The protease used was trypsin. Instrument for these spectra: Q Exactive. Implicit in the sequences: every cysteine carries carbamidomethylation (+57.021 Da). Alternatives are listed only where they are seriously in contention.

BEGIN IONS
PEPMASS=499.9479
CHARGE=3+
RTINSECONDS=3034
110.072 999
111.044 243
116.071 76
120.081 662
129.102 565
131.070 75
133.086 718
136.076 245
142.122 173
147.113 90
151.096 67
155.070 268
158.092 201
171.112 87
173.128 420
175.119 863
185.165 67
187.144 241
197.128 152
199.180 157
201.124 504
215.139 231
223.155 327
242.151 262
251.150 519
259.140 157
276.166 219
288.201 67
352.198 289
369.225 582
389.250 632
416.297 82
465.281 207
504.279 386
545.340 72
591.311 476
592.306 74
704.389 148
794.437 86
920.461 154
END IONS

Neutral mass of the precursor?
The m/z less the proton mass (1.00728), all multiplied by 3, is 1496.822 Da.

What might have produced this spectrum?
ITLHITDLSDLTR
Certainty: 99%

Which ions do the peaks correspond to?
H immonium 110.072
y1-NH3 158.092
internal LS-CO 173.128
y1 175.119
a2 187.144
b2-H2O 197.128
internal LS 201.124
b2 215.139
internal LH-CO 223.155
internal LH 251.150
y2-NH3 259.140
y2 276.166
internal TLH 352.198
y3 389.250
b4 465.281
y4 504.279
y5 591.311
y6 704.389
b7 794.437
y8 920.461

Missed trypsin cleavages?
The peptide contains none.

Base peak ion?
The signal at m/z 110.072 corresponds to H immonium, namely the immonium ion of histidine.